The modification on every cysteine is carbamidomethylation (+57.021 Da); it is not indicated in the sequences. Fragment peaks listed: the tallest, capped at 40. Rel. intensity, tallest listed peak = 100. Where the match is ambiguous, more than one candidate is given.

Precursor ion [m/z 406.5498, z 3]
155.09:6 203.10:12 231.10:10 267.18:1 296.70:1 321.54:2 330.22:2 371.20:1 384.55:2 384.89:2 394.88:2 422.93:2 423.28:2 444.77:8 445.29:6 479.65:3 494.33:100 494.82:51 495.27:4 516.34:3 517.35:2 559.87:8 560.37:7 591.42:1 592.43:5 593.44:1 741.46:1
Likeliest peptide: VMVFADHLSAK - 0.90
PTMs: none
Elemental formula: C55H88N14O15S
Mass error: +0.1 ppm
Intensity explained: 58%
Bond coverage: 4 of 10
Precursor neutral mass: 1216.628 Da
Order not shown by the fragments: A5-K11
Peak assignments: [(203.10, "a2"), (231.10, "b2"), (444.77, "y8^2"), (494.33, "y9^2"), (559.87, "y10^2"), (741.46, "y7")]

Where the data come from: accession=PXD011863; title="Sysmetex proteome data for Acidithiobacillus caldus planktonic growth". Sample: Acidithiobacillus caldus. Recorded for this sample: material: planktonic cells. Proteolytic enzyme: trypsin. Instrument of acquisition: LTQ Orbitrap Elite. Fragment tolerance: 0.5 m/z.